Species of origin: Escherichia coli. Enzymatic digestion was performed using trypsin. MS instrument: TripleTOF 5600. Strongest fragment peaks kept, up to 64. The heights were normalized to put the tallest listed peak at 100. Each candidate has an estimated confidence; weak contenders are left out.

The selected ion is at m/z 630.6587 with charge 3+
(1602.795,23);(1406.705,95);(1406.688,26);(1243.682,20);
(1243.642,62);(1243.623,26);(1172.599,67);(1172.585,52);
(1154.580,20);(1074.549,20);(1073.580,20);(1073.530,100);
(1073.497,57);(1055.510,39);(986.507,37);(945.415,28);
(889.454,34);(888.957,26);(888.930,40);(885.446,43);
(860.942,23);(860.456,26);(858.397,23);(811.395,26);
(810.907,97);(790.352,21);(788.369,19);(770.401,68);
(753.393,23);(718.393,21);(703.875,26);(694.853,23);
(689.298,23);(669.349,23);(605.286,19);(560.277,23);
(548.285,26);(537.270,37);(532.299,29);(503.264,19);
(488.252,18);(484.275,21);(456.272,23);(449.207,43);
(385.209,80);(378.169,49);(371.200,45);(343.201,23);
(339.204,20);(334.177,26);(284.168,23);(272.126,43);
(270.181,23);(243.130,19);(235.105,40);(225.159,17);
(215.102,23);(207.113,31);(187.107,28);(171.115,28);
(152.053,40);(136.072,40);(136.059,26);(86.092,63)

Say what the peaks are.
284.168 (y2 +HK) | 669.349 (y5 +HFT) | 770.401 (y6 +T) | 1073.497 (y9 +STD) | 1172.585 (y10 +V) | 1243.623 (y11 +A) | 1406.688 (y12 +Y) | 888.930 (y16^2+) | 171.115 (b2 +LG) | 270.181 (b3 +V) | 385.209 (b4 +D) | 484.275 (b5 +V) | 1055.510 (y9-18) | 1154.580 (y10-18) | 272.126 (GVD internal) | 334.177 (VYA internal) | 378.169 (DVY internal) | 449.207 (DVYA internal)

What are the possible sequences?
LGVDVYAVSTDTHFTHK (0.99)

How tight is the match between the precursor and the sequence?
The calculated m/z is 630.6513, so the error is +11.8 ppm.

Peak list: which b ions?
b2, b3, b4 and b5.

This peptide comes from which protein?
Alkyl hydroperoxide reductase C (ahpC, P0AE10), residues 64 to 80.